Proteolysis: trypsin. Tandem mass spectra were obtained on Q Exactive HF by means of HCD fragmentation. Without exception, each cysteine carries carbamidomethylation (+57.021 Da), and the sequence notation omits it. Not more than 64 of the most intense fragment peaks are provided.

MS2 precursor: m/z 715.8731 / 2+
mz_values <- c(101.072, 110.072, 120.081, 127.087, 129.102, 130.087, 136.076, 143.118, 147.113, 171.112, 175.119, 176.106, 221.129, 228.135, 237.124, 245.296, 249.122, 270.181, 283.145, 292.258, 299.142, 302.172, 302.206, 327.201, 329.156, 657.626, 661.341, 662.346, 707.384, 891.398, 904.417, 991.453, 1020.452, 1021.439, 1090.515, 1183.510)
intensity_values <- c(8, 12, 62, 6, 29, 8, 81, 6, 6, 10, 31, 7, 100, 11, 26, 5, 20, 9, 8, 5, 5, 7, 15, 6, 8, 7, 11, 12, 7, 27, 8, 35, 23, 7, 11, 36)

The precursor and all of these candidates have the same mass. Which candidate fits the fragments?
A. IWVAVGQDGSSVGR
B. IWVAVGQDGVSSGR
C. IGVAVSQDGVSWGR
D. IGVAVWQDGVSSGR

Choice C, IGVAVSQDGVSWGR.

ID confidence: almost certain, 99%
Peak identities: immonium Q = 101.072 | a2 = 143.118 | b2 = 171.112 | y1 = 175.119 | b3 = 270.181 | y6 = 661.341 | y8 = 904.417 | y9 = 991.453 | y10 = 1090.515